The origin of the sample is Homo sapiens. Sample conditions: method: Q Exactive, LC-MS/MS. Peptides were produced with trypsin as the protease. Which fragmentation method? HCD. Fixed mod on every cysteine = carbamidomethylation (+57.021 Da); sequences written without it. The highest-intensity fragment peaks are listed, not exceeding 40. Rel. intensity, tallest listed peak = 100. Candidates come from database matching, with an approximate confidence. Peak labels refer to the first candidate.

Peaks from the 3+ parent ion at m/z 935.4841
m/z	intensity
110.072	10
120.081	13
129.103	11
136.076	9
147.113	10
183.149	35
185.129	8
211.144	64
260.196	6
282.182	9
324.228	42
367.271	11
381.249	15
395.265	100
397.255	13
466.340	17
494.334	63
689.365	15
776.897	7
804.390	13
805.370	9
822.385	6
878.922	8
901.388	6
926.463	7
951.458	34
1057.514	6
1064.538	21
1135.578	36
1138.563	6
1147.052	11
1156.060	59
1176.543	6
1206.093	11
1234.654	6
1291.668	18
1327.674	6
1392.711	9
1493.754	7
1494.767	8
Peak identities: {"147.11": "y1", "260.20": "y2", "397.26": "y3", "689.37": "y5", "804.39": "y6", "951.46": "y7", "1064.54": "y8", "1135.58": "y9", "1234.65": "y10", "1291.67": "y11", "1392.71": "y12", "1493.75": "y13", "1156.06": "y22++", "211.14": "b2", "324.23": "b3", "395.27": "b4", "494.33": "b5", "129.10": "y1-H2O", "1147.05": "y22-H2O++", "183.15": "a2", "367.27": "a4", "466.34": "a5", "185.13": "int(IA)", "381.25": "int(IAVP)", "110.07": "imm. H", "120.08": "imm. F", "136.08": "imm. Y", "1494.77": "y13 M+1"}
Call: PLIAVPTTSGTGSETTGVAIFDYEHLK (99%)
Modified residues: none; Elemental formula: C126H198N30O42; Monoisotopic mass: 2803.4280 Da; Error: +0.9 ppm; Matched intensity: 88%; Bond coverage: 16 of 26